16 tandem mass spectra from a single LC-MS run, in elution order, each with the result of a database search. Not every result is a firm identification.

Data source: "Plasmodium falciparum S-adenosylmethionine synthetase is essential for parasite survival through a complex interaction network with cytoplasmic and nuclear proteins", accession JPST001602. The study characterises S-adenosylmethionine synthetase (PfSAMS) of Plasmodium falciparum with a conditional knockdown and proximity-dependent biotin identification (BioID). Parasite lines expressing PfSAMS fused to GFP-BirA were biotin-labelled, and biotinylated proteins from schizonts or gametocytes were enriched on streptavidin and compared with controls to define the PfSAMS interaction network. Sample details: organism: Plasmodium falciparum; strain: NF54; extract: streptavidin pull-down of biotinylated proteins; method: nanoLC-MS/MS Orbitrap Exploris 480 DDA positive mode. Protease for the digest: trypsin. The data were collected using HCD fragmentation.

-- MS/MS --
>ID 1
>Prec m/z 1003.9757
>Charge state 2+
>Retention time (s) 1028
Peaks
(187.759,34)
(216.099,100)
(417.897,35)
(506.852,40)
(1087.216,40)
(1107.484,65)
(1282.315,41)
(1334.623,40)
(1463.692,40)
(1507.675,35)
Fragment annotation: 216.099 = b(2), 1107.484 = y(10), 1334.623 = y(12), 1463.692 = y(13)
Putative IDs: {"TNISQENITNNNSTTNNK": "60%"}

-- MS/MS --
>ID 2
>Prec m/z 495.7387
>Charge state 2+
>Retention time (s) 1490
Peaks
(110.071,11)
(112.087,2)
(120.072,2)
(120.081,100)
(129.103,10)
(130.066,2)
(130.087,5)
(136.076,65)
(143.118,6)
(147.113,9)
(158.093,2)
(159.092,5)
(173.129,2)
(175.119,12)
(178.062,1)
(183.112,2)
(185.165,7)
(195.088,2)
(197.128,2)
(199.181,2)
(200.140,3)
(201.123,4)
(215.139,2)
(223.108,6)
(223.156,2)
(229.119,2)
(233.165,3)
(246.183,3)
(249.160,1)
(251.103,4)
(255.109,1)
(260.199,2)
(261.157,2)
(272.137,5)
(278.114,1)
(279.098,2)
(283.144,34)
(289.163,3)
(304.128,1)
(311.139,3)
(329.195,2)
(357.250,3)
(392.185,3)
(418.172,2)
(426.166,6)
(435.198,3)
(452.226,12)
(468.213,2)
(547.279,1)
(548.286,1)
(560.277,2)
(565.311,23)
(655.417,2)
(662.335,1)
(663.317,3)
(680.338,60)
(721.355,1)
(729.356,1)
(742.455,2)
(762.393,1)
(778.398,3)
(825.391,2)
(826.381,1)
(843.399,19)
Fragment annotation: 112.087 = immonium R-NH3, 120.081 = immonium F, 136.076 = immonium Y, 158.093 = y(1)-NH3, 175.119 = y(1), 201.123 = DL-CO internal, 229.119 = DL internal, 251.103 = YD-CO internal, 272.137 = y(2)-NH3, 278.114 = YN internal, 279.098 = YD internal, 283.144 = a(2), 289.163 = y(2), 311.139 = b(2), 392.185 = YDL internal, 426.166 = b(3), 435.198 = y(3)-NH3, 452.226 = y(3), 548.286 = y(4)-NH3, 565.311 = y(4), 663.317 = y(5)-NH3, 680.338 = y(5), 825.391 = y(6)-H2O, 826.381 = y(6)-NH3, 843.399 = y(6)
Putative IDs: {"FYDLYNR": "99%"}
Mods: none
Monoisotopic mass: 989.4607 Da
Explained intensity: 75%

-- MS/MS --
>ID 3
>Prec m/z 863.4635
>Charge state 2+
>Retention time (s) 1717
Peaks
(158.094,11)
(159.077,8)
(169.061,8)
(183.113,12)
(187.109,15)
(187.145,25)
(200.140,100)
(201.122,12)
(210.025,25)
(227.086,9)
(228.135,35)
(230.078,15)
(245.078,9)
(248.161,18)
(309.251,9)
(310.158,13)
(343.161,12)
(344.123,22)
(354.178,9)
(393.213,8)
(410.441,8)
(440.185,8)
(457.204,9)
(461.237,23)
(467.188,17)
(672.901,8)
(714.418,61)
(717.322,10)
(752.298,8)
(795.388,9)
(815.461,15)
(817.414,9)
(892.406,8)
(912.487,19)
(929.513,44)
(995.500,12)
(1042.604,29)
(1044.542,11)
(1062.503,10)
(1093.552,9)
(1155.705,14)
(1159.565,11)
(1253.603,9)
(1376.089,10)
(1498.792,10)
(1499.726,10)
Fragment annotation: 200.140 = a(2), 228.135 = b(2), 230.078 = ND internal, 248.161 = y(2), 343.161 = NDL internal, 344.123 = NND internal, 354.178 = PQQ internal, 457.204 = INND internal, 714.418 = y(6), 815.461 = y(7), 912.487 = y(8)-NH3, 929.513 = y(8), 1042.604 = y(9), 1498.792 = y(13)
Putative IDs: {"NINNDLLNTPQQITK": "90%"}
Mods: none
Monoisotopic mass: 1724.9057 Da
Explained intensity: 52%

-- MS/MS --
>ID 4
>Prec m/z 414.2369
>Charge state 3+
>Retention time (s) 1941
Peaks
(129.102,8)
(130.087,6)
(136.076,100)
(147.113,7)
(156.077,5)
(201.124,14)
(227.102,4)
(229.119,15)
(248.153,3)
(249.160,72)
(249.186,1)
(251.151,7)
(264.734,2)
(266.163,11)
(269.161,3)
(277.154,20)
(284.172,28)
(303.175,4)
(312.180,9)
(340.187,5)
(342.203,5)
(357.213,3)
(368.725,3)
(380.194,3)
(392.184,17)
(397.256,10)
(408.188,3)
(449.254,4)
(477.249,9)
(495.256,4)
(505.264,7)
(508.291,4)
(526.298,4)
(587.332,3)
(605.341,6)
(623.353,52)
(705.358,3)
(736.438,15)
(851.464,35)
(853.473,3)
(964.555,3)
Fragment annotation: 129.102 = y(1)-H2O, 130.087 = y(1)-NH3, 136.076 = immonium Y, 147.113 = y(1), 201.124 = ID-CO internal, 227.102 = PE internal, 229.119 = ID internal, 249.160 = a(2), 251.151 = LH internal, 266.163 = y(2)-H2O, 277.154 = b(2), 284.172 = y(2), 303.175 = y(5)-H2O++, 312.180 = y(5)++, 340.187 = LPE internal, 342.203 = IDL internal, 368.725 = y(6)++, 380.194 = ELH internal, 392.184 = YID internal, 397.256 = y(3), 477.249 = PELH internal, 505.264 = b(4), 508.291 = y(4)-H2O, 526.298 = y(4), 605.341 = y(5)-H2O, 623.353 = y(5), 736.438 = y(6), 851.464 = y(7), 964.555 = y(8)
Putative IDs: {"IYIDLPELHK": "99%"}
Mods: none
Monoisotopic mass: 1239.6863 Da
Explained intensity: 93%

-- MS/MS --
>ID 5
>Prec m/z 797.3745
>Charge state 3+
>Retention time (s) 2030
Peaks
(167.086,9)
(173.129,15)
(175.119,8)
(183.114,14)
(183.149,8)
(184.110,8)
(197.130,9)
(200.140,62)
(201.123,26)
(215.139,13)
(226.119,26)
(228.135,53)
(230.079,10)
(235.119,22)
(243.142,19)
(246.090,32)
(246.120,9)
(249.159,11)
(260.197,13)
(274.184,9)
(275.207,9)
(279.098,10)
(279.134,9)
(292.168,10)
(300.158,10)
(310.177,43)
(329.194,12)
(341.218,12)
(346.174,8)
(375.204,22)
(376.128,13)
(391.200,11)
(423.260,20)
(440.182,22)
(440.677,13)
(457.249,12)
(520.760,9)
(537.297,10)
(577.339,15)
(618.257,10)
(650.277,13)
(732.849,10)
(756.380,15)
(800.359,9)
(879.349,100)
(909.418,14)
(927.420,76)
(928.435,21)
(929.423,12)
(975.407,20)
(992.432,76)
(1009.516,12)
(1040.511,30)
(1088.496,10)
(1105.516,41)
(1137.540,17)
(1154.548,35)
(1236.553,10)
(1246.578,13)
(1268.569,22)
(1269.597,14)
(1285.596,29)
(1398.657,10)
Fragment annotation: 200.140 = NL-CO internal, 226.119 = b(2)-NH3, 228.135 = NL internal, 230.079 = ND internal, 243.142 = b(2), 246.090 = MN internal, 279.098 = YD internal, 310.177 = y(2), 376.128 = C[Carbamidomethyl]TN internal, 391.200 = NIY internal, 423.260 = y(3), 440.182 = b(7)++, 520.760 = y(8)++, 537.297 = y(4), 650.277 = b(5), 756.380 = y(12)++, 879.349 = b(7), 909.418 = y(7)-H2O, 927.420 = y(7), 975.407 = b(8)-NH3, 992.432 = b(8), 1040.511 = y(8), 1088.496 = b(9)-NH3, 1105.516 = b(9), 1137.540 = y(9)-NH3, 1154.548 = y(9), 1236.553 = b(10), 1268.569 = y(10)-NH3, 1285.596 = y(10), 1398.657 = y(11)
Putative IDs: {"NKYDENDIIMNLEC[Carbamidomethyl]TNIYK": "99%"}
Mods: carbamidomethylation on C14
Monoisotopic mass: 2389.0930 Da
Explained intensity: 68%

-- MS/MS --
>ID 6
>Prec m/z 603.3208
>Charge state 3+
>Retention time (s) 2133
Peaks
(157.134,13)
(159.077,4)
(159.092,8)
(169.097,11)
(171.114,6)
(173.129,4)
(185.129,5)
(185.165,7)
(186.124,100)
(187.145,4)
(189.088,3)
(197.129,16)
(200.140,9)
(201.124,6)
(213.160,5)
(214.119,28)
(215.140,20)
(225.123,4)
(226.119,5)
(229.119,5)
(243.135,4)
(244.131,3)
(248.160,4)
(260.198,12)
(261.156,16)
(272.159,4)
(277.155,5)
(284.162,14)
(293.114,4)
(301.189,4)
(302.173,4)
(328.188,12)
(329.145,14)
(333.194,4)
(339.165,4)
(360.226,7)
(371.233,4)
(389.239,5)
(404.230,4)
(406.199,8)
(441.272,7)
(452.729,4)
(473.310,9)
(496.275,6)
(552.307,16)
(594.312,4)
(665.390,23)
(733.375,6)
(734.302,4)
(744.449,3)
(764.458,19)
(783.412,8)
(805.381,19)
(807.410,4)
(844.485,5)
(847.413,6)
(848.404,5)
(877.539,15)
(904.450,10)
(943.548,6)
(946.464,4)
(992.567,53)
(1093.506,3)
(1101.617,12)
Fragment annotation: 215.140 = a(2), 225.123 = b(2)-H2O, 243.135 = b(2), 244.131 = y(2)-NH3, 261.156 = y(2), 339.165 = b(3)-H2O, 360.226 = y(3), 473.310 = y(4), 734.302 = b(6)-H2O, 783.412 = y(13)++, 844.485 = y(7), 943.548 = y(8), 946.464 = b(8)-H2O, 1093.506 = b(9)
Putative IDs: {"ELNEEHIVEEILVNK": "99%"}
Mods: none
Monoisotopic mass: 1806.9363 Da
Explained intensity: 15%

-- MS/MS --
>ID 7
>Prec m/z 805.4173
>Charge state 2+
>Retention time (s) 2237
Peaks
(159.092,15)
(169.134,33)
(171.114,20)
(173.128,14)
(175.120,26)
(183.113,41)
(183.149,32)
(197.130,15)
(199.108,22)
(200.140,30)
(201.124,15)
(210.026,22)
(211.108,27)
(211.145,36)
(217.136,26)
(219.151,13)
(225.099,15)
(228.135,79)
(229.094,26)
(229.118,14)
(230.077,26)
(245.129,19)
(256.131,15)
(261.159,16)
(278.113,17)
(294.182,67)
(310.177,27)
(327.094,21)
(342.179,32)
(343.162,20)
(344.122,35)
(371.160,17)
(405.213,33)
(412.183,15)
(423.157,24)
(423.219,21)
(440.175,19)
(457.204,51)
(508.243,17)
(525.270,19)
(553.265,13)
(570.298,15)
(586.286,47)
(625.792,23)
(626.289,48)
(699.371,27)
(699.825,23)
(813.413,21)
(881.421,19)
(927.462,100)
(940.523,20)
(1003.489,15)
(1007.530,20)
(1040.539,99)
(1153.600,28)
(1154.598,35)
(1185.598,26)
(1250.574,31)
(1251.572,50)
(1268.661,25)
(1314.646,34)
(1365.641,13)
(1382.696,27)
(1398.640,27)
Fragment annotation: 200.140 = a(2), 201.124 = DL-CO internal, 211.108 = b(2)-NH3, 228.135 = b(2), 229.094 = NN internal, 229.118 = DL internal, 230.077 = ND internal, 294.182 = y(2), 342.179 = b(3), 343.162 = NDL internal, 344.122 = NND internal, 405.213 = y(3)-H2O, 423.219 = y(3), 440.175 = b(4)-NH3, 457.204 = b(4), 553.265 = b(5)-NH3, 570.298 = b(5), 586.286 = y(4), 699.371 = y(5), 813.413 = y(6), 927.462 = y(7), 1007.530 = b(9)-NH3, 1040.539 = y(8), 1268.661 = y(10), 1382.696 = y(11)
Putative IDs: {"LNNDLLNNLYEFK": "99%"}
Mods: none
Monoisotopic mass: 1608.8148 Da
Explained intensity: 49%

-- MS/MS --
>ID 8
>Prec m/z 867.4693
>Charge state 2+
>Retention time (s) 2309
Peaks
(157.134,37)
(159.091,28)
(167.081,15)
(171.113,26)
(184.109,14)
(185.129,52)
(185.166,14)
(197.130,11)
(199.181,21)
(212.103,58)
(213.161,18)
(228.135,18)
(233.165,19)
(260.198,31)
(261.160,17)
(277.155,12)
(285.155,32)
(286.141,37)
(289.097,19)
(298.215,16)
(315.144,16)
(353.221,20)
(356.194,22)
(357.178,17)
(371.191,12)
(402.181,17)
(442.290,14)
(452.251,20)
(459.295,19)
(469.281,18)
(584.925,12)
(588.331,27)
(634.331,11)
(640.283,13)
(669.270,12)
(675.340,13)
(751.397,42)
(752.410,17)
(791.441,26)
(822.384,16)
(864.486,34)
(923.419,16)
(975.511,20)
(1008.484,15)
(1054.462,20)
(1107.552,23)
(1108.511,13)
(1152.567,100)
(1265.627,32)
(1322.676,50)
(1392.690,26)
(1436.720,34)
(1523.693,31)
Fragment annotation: 157.134 = a(2), 185.129 = b(2), 260.198 = y(2), 285.155 = LNG internal, 298.215 = b(3), 356.194 = ALNG internal, 402.181 = IC[Carbamidomethyl]Q internal, 452.251 = b(5)-NH3, 459.295 = y(4), 469.281 = b(5), 588.331 = y(5), 751.397 = y(6), 864.486 = y(7), 975.511 = y(8)-NH3, 1152.567 = y(9), 1322.676 = y(11), 1436.720 = y(12)
Putative IDs: {"LALNGIC[Carbamidomethyl]QLYEQAIK": "99%"}
Mods: carbamidomethylation on C7
Monoisotopic mass: 1732.9182 Da
Explained intensity: 45%

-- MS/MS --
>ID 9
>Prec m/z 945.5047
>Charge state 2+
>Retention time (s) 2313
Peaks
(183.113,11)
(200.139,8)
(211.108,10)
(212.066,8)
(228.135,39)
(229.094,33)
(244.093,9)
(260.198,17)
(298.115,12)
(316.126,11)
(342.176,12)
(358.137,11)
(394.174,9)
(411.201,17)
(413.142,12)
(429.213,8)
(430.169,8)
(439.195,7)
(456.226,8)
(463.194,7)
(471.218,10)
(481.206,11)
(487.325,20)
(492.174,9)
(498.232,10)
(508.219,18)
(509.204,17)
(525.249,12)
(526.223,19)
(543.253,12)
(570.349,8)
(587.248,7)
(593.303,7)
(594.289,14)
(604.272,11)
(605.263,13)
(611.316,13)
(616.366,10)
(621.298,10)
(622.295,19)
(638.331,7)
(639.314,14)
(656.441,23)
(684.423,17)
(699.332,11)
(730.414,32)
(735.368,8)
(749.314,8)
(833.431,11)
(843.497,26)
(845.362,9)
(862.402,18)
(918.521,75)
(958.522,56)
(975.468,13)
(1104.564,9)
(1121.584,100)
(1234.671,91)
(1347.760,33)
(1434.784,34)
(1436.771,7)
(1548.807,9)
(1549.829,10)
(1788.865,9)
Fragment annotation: 200.139 = a(2), 211.108 = b(2)-NH3, 228.135 = b(2), 229.094 = NN internal, 244.093 = NE internal, 260.198 = y(2), 298.115 = NNS-H2O internal, 316.126 = NNS internal, 342.176 = b(3), 358.137 = NEN internal, 429.213 = NNSL internal, 430.169 = NNNS internal, 439.195 = b(4)-NH3, 456.226 = b(4), 471.218 = INEN internal, 487.325 = y(4), 526.223 = b(5)-NH3, 543.253 = b(5), 616.366 = y(5), 638.331 = b(6)-H2O, 639.314 = b(6)-NH3, 730.414 = y(6), 843.497 = y(7), 958.522 = y(8), 1104.564 = y(9)-NH3, 1121.584 = y(9), 1234.671 = y(10), 1347.760 = y(11), 1434.784 = y(12)
Putative IDs: {"LNNNSLLYDINENILK": "99%"}
Mods: none
Monoisotopic mass: 1888.9894 Da
Explained intensity: 59%

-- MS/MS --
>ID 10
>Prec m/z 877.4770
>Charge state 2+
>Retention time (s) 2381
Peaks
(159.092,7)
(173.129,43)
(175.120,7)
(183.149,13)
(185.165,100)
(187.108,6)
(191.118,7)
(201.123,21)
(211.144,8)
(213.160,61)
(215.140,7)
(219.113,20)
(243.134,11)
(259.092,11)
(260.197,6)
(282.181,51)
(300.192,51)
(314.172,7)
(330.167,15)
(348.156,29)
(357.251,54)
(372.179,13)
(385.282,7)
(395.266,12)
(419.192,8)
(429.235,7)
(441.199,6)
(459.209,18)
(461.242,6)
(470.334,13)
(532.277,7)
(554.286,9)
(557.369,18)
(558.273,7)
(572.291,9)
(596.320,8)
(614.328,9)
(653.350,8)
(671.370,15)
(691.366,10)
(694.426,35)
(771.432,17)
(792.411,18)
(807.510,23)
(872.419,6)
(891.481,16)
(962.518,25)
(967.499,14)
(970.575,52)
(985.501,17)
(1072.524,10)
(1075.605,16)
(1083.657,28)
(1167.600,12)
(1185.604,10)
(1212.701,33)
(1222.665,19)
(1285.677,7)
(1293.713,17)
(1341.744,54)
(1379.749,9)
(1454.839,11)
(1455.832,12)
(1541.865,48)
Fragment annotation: 191.118 = a(2), 219.113 = b(2), 348.156 = b(3), 461.242 = b(4), 532.277 = b(5), 691.366 = y(6), 792.411 = y(7), 891.481 = y(8), 962.518 = b(9), 1075.605 = y(10), 1222.665 = y(11), 1293.713 = y(12)
Putative IDs: {"FAEIAFLAVTSTEQVK": "99%"}
Mods: none
Monoisotopic mass: 1752.9298 Da
Explained intensity: 15%
Looks chimeric with: IVSIEEIYLHSLPIK (2+), giving 213.160 = b(2), 260.197 = y(2), 300.192 = b(3), 357.251 = y(3), 470.334 = y(4), 557.369 = y(5), 694.426 = y(6), 807.510 = y(7), 970.575 = y(8), 1083.657 = y(9), 1212.701 = y(10), 1341.744 = y(11), 1541.865 = y(13)

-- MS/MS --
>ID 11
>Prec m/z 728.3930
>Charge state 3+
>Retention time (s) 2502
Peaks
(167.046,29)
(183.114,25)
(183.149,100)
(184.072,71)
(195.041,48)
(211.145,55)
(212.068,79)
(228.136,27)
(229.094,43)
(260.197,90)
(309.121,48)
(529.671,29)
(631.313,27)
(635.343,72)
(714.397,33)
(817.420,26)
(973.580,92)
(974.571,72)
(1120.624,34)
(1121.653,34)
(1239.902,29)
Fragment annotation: 183.149 = PI-CO internal, 211.145 = PI internal, 212.068 = b(2)-NH3, 228.136 = LN internal, 229.094 = b(2), 260.197 = y(2), 309.121 = b(3)-NH3, 635.343 = y(5), 973.580 = y(8)
Putative IDs: {"NNPILNFSYFPIKPYDIK": "90%"}
Mods: none
Monoisotopic mass: 2182.1463 Da
Explained intensity: 57%

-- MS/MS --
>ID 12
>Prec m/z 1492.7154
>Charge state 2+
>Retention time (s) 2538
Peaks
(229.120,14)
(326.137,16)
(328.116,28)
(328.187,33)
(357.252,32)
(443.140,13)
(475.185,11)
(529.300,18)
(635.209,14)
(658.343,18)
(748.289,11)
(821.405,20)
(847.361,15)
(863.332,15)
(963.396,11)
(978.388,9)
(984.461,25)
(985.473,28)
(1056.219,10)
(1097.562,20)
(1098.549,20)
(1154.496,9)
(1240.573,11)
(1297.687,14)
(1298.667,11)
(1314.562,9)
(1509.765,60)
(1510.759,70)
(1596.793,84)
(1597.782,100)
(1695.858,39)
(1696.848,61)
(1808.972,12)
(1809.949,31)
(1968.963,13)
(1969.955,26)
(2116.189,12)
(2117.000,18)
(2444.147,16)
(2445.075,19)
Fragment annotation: 328.116 = DPD internal, 328.187 = b(3), 357.252 = y(3), 443.140 = DPDD internal, 475.185 = PDDF internal, 529.300 = y(5), 658.343 = y(6), 821.405 = y(7), 984.461 = y(8), 985.473 = y(8) isotope, 1097.562 = y(9), 1297.687 = y(11), 1509.765 = y(13), 1510.759 = y(13) isotope, 1596.793 = y(14), 1695.858 = y(15), 1696.848 = y(15) isotope, 1808.972 = y(16), 1968.963 = y(17), 1969.955 = y(17) isotope
Putative IDs: {"VVEVDPDDFC[Carbamidomethyl]IVSPDTVIYYEGDPIK": "90%"}
Mods: carbamidomethylation on C10
Monoisotopic mass: 2983.4049 Da
Explained intensity: 63%

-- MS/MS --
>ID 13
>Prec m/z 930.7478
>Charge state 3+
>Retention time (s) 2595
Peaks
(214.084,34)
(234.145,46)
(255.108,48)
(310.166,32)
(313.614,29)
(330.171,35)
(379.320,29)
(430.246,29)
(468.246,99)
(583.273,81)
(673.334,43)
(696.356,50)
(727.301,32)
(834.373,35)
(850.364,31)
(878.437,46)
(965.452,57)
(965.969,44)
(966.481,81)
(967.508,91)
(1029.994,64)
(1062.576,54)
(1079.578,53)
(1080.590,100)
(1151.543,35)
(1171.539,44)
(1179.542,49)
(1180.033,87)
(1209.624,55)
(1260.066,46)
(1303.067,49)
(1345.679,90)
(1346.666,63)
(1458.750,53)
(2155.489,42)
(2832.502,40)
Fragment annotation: 234.145 = y(2), 255.108 = b(3)-H2O, 468.246 = y(4), 583.273 = y(5), 673.334 = y(12)++, 696.356 = y(6), 966.481 = y(9), 1079.578 = y(10), 1179.542 = y(20)++, 1303.067 = y(22)++, 1345.679 = y(12), 1458.750 = y(13)
Putative IDs: {"NASC[Carbamidomethyl]GNEEC[Carbamidomethyl]FYLHELGNVIDSFSK": "90%"}
Mods: carbamidomethylation on C4 and carbamidomethylation on C9
Monoisotopic mass: 2789.2061 Da
Explained intensity: 39%

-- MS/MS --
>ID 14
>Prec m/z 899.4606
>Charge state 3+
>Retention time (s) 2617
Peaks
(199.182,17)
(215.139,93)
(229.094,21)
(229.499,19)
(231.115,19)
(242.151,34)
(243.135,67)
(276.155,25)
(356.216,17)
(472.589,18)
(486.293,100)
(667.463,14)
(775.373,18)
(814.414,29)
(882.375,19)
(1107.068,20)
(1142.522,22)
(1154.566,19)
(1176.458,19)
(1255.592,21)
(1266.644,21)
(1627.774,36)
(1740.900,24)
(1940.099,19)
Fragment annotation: 215.139 = a(2), 229.094 = NN internal, 242.151 = IQ internal, 243.135 = b(2), 276.155 = y(2), 356.216 = b(3), 486.293 = y(4), 814.414 = y(14)++, 1107.068 = y(19)++, 1154.566 = b(20)++, 1266.644 = y(11), 1627.774 = y(14), 1740.900 = y(15)
Putative IDs: {"ELIQMNNLIFDVSDHLDNVPIEK": "90%"}
Mods: none
Monoisotopic mass: 2695.3527 Da
Explained intensity: 71%

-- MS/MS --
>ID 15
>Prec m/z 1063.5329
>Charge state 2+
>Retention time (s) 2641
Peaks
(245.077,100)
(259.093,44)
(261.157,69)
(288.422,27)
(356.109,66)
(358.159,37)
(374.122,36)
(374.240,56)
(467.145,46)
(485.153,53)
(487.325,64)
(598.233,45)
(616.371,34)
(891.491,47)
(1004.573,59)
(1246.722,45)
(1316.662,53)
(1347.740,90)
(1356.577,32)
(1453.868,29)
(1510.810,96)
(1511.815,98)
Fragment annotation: 245.077 = ED internal, 259.093 = b(2), 261.157 = y(2), 356.109 = b(3)-H2O, 374.122 = b(3), 374.240 = y(3), 485.153 = b(4)-H2O, 487.325 = y(4), 598.233 = b(5)-H2O, 616.371 = y(5), 891.491 = y(7), 1004.573 = y(8), 1246.722 = y(10), 1347.740 = y(11), 1510.810 = y(12), 1511.815 = y(12) isotope
Putative IDs: {"EEDELYTELIQFEILNK": "99%"}
Mods: none
Monoisotopic mass: 2125.0467 Da
Explained intensity: 82%

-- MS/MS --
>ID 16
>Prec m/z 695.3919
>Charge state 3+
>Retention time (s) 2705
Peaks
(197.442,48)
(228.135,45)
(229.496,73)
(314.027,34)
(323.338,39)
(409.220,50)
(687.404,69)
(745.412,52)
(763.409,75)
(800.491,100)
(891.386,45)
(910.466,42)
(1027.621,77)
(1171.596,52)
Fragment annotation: 228.135 = GGL internal, 409.220 = b(4), 687.404 = y(6), 745.412 = b(8)-H2O, 763.409 = b(8), 800.491 = y(7), 910.466 = b(9), 1027.621 = y(10), 1171.596 = b(12)
Putative IDs: {"SHIAPVASFFGGLLAQEVIK": "90%"}
Mods: none
Monoisotopic mass: 2083.1466 Da
Explained intensity: 70%